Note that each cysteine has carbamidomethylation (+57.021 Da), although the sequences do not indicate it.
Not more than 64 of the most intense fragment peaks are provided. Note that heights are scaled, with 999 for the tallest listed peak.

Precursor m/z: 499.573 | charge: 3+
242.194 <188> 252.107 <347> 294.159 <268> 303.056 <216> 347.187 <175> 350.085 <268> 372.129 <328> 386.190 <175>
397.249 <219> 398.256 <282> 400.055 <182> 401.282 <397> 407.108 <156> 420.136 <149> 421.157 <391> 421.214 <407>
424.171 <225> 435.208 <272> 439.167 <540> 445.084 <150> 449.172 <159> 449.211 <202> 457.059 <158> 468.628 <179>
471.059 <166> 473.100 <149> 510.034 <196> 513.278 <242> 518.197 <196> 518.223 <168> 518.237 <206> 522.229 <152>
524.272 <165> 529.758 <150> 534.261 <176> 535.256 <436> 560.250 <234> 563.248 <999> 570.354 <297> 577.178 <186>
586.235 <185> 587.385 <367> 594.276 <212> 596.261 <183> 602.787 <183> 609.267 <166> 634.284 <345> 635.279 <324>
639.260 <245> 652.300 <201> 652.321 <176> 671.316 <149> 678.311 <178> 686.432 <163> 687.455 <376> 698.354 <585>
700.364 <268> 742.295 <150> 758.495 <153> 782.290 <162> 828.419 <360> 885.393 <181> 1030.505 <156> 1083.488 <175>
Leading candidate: ETVHNAFWDHLK
Match probability: 90%
Mods: none | Elemental formula: C69H97N19O19 | Intensity explained: 21% | Neutral mass: 1495.697 Da | Order not shown by the fragments: E1-H4, N5-A6, W8-D9, H10-K12
Fragment matches: y3 at 397.249 | y5 at 698.354 | y8 at 1030.505 | b6 at 652.300 | y6-NH3 at 828.419 | b4-H2O at 449.211 | b5-H2O at 563.248 | b6-H2O at 634.284 | b6-NH3 at 635.279

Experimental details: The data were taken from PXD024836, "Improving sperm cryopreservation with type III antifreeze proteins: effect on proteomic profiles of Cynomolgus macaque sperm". Protein cleavage by trypsin. What were the spectra measured on? timsTOF Pro.